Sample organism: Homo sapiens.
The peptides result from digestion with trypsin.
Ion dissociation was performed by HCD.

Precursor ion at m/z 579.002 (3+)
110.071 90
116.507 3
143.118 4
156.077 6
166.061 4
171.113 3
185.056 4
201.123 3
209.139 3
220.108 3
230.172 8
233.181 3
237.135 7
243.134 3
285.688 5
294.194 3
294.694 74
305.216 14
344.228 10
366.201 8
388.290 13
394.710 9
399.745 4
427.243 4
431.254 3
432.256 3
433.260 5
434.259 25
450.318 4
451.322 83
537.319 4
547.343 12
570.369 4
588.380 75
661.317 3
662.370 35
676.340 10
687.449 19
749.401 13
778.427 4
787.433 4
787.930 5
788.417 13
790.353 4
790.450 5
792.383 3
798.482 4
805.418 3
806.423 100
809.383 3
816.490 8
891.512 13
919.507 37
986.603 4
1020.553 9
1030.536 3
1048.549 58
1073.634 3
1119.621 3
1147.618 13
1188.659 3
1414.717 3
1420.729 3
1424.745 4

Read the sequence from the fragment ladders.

A neutral mass of 1733.984 Da follows from the precursor at m/z 579.002 with charge 3+.

y-ion ladder, read starting at the C-terminus, from H2O plus a proton (19.018):
y1 451.322: +432.304 = K(+304.21)
y2 588.380: +137.058 = H
y3 687.449: +99.069 = V
y4 816.490: +129.041 = E
y6 986.603: +170.113 = a gap, perhaps A + V, or G + L/I
y7 1073.634: +87.031 = S
y8 1188.659: +115.025 = D
How far from the last y ion to MH+? 546.33 = a gap, perhaps E + L/I, after taking off the terminal +304.21

The b series is read from the N-terminus and starts from a proton (1.007):
b1 434.259: +433.252 = E with the terminal +304.21
b2 547.343: +113.084 = L/I
b3 662.370: +115.027 = D
b4 749.401: +87.031 = S
b5 806.423: +57.022 = G
b6 919.507: +113.084 = L/I
b7 1048.549: +129.042 = E
b8 1147.618: +99.069 = V
Whole peptide (MH+, less water) minus the last b ion: 569.36 = a gap, perhaps H + K(+304.21)

The peptide assignment is [TMTpro]-ELDSGLEVHK[TMTpro], for which the calculated mass is 1733.981 Da. The masses do not tell L from I, so that choice is not read from the ladders.

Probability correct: 0.99
Fragment ions: b5+ = 806.423, immonium H = 110.071, y1+ = 451.322, y2+ = 588.380, y2++ = 294.694, b7+ = 1048.549, b6+ = 919.507, b3+ = 662.370, b1+ = 434.259, y3+ = 687.449, tag ion = 305.216, b5-H2O+ = 788.417, b8+ = 1147.618, a6+ = 891.512, b4+ = 749.401, b2+ = 547.343, y3++ = 344.228, a7+ = 1020.553, y4+ = 816.490, internal VH = 237.135, y4-H2O++ = 399.745, y6+ = 986.603, a5+ = 778.427, y7++ = 537.319, internal GL-CO = 143.118, y2-H2O+ = 570.369, y4-H2O+ = 798.482, internal LE = 243.134, internal VH-CO = 209.139, y7+ = 1073.634, y8+ = 1188.659, a8+ = 1119.621, internal GL = 171.113, b7-H2O+ = 1030.536